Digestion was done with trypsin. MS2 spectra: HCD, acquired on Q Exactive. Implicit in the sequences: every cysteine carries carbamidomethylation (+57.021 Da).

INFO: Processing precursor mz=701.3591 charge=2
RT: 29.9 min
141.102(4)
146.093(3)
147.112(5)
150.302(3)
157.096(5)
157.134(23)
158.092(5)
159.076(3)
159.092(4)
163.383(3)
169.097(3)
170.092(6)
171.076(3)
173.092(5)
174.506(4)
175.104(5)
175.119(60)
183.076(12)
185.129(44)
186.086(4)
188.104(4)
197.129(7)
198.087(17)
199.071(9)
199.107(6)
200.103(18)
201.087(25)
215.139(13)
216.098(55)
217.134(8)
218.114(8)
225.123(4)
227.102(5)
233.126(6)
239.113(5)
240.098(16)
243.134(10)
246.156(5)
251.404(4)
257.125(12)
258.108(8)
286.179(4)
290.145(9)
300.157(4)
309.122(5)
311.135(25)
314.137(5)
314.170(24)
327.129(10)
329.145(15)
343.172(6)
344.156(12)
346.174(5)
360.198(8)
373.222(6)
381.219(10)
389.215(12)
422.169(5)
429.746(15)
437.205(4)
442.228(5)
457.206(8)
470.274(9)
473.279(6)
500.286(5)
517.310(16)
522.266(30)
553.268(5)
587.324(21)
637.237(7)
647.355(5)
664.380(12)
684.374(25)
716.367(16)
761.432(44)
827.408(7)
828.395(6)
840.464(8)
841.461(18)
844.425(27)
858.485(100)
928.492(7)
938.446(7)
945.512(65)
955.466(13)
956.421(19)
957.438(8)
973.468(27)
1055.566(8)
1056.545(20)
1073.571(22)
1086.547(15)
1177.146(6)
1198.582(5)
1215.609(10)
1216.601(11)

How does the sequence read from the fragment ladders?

The neutral mass of the precursor (m/z 701.3591, 2+) is 1400.704 Da.

Take water plus a proton (19.018) as the start and read the y series from the C-terminus:
y1 175.119: +156.101 = R
y2 290.145: +115.026 = D
y3 389.215: +99.070 = V
y4 517.310: +128.095 = K
y5 664.380: +147.070 = F
y6 761.432: +97.052 = P
y7 858.485: +97.053 = P
y8 945.512: +87.027 = S
y9 1073.571: +128.059 = Q
Gap between the last y ion and the whole peptide (MH+): 328.14 = a gap that this step does not resolve

b series, reading in from the N-terminus, initial value a proton (1.007):
b2 201.087: +200.080 = a mass that would fit A + E
b3 329.145: +128.058 = Q
b4 457.206: +128.061 = Q

These steps get as far as <gap 200.080>QQSPPFKVDR, leaving the gaps open.

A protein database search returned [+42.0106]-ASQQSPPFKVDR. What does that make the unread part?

[+42.0106]-AS accounts for the 200.080 gap (calc. 200.080).
Its calculated mass is 1400.705 Da, and the precursor gives 1400.704.

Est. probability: 99%
Explained peaks:
y1-NH3	158.092
a2	173.092
y1	175.119
b2-H2O	183.076
internal-SQ-CO	188.104
internal-SQ-H2O	198.087
b2	201.087
internal-SQ	216.098
internal-QQ	257.125
y2	290.145
b3-H2O	311.135
b3	329.145
internal-SQQ	344.156
internal-PFK	373.222
y6²⁺	381.219
y3	389.215
y7²⁺	429.746
b4	457.206
internal-PPFK	470.274
y4-NH3	500.286
y4	517.310
y5-NH3	647.355
y5	664.380
internal-PPFKVD	684.374
y6	761.432
y7-NH3	841.461
y7	858.485
y8-NH3	928.492
y8	945.512
y9-H2O	1055.566
y9-NH3	1056.545
y9	1073.571